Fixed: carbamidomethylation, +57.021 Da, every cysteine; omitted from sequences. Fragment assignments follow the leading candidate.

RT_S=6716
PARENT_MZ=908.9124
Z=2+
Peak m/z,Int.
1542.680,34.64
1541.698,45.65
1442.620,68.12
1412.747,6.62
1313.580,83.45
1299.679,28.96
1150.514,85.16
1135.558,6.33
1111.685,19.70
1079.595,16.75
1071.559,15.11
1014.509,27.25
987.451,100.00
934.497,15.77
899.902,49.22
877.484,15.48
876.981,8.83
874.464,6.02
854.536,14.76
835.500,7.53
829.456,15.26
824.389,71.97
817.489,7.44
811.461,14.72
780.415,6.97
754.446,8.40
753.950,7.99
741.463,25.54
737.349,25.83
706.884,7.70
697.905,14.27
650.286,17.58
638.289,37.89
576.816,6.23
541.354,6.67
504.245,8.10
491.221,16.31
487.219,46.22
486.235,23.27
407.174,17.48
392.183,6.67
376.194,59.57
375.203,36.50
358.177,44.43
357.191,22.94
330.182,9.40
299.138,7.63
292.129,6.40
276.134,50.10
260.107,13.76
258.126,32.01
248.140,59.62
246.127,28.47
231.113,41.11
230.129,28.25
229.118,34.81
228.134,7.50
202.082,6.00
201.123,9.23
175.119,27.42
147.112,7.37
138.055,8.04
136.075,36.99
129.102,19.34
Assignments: {"y8": 987.451, "y9": 1150.514, "y10": 1313.580, "y7": 824.389, "y11": 1442.620, "a2": 248.140, "y3": 376.194, "b2": 276.134, "precursor-H2O 2+": 899.902, "b4-NH3": 487.219, "y12": 1541.698, "b3-NH3": 358.177, "y5": 638.289, "Imm-Y": 136.075, "b3": 375.203, "internal-VE": 229.118, "b2-H2O": 258.126, "y1": 175.119, "b4-H2O": 486.235, "b3-H2O": 357.191, "b5-NH3": 650.286, "y4": 491.221, "internal-VE-CO": 201.123, "b4": 504.245, "internal-VEY": 392.183, "internal-SN": 202.082}
Candidate peptides:
1) QFVEYYYSVFDSNR | very high
PTMs: none; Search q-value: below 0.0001; Neutral mass: 1815.810 Da; Residues the ladder does not order: Q1-F2, S8-V9, S12-N13

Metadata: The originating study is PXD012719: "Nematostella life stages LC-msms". Source species: Nematostella vectensis. Enzyme: trypsin. Instrument and fragmentation method: Q Exactive, HCD.